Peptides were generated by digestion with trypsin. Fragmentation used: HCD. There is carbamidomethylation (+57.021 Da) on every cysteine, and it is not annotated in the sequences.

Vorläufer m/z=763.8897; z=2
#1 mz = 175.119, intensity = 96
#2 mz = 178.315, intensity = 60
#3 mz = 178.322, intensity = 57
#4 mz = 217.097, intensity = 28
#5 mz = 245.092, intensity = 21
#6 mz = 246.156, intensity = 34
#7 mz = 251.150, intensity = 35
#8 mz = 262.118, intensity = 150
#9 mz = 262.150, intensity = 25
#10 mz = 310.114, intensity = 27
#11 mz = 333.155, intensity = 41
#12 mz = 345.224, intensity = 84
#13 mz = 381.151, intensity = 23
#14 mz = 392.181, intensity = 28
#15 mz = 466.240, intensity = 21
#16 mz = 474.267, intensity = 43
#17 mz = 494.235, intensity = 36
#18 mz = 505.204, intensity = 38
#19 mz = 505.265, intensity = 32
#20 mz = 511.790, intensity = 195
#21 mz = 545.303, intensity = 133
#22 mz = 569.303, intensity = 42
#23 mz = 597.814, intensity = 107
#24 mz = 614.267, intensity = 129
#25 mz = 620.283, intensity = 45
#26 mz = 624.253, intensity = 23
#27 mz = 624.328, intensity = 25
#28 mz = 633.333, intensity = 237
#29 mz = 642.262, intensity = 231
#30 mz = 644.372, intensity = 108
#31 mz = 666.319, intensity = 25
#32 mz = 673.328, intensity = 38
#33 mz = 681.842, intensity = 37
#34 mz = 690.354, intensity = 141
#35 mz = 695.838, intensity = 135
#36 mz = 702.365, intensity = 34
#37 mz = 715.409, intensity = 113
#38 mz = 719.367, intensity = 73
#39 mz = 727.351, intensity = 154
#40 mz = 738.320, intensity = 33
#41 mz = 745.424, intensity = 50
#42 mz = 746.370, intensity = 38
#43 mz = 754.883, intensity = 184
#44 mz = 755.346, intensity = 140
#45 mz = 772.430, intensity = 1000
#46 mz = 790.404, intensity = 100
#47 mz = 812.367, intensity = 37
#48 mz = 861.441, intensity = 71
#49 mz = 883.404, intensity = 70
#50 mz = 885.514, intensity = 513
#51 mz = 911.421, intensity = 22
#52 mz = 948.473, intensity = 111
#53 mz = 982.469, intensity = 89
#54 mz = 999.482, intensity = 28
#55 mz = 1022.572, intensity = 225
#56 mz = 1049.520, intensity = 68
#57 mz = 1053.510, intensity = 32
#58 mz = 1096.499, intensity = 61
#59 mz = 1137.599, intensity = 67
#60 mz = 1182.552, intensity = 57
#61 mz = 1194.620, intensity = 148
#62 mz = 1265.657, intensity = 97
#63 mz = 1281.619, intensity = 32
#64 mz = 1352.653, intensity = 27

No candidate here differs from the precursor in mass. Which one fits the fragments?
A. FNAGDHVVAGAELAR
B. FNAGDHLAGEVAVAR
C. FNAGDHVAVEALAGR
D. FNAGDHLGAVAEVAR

D (FNAGDHLGAVAEVAR).

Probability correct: 99%
Interpreted peaks: 772.430: y8, 885.514: y9, 633.333: y13^2, 642.262: b6, 1022.572: y10, 511.790: y10^2, 754.883: prec-18^2, 727.351: a7, 262.118: b2, 1194.620: y12, 690.354: y14^2, 755.346: b7, 545.303: y5, 614.267: a6, 715.409: y7, 644.372: y6, 597.814: y12^2, 1265.657: y13, 175.119: y1, 982.469: b10, 345.224: y3, 883.404: b9, 1137.599: y11, 1182.552: b12, 474.267: y4, 569.303: y11^2, 333.155: b3, 505.204: b5, 681.842: y14-17^2, 812.367: b8, 251.150: int. HL, 246.156: y2, 738.320: b7-17, 1281.619: b13, 1053.510: b11, 1352.653: b14, 310.114: int. GDH, 624.328: y13-18^2, 624.253: b6-18, 381.151: int. AGDH, 245.092: b2-17